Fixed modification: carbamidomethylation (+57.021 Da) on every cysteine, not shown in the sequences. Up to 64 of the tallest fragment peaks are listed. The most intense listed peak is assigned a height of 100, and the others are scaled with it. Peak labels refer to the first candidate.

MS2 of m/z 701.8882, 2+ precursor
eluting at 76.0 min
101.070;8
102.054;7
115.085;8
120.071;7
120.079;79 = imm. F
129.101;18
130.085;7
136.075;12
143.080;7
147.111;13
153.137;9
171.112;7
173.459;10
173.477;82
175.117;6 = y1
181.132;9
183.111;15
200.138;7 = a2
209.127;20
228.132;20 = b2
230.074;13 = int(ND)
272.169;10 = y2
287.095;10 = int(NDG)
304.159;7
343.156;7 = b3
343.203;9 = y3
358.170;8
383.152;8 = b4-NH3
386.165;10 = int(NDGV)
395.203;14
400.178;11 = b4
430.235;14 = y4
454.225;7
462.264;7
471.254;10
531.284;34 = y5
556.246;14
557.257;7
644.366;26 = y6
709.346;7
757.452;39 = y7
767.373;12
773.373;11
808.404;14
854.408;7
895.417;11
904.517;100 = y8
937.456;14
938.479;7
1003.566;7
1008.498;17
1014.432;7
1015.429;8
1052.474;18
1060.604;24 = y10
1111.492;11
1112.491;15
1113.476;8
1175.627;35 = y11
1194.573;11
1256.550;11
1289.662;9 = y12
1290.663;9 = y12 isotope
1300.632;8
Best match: INDGVFLLTSAPR (0.99)
Molecular formula: C63H103N17O19
Precursor mass error: +0.2 ppm
Bonds covered: 12 of 12
Protein's organism: Labeo rohita
Observed mass: 1401.762 Da
Order not fixed by the main ion series: none

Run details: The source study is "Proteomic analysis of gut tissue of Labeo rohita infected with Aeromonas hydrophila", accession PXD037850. This sample is of Labeo rohita origin. Experimental condition: material: intestine tissue; treatment: vehicle (PBS injection); time: 48 hours post infection. Protease used: trypsin. The instrument was Orbitrap Fusion, and the fragmentation method was HCD.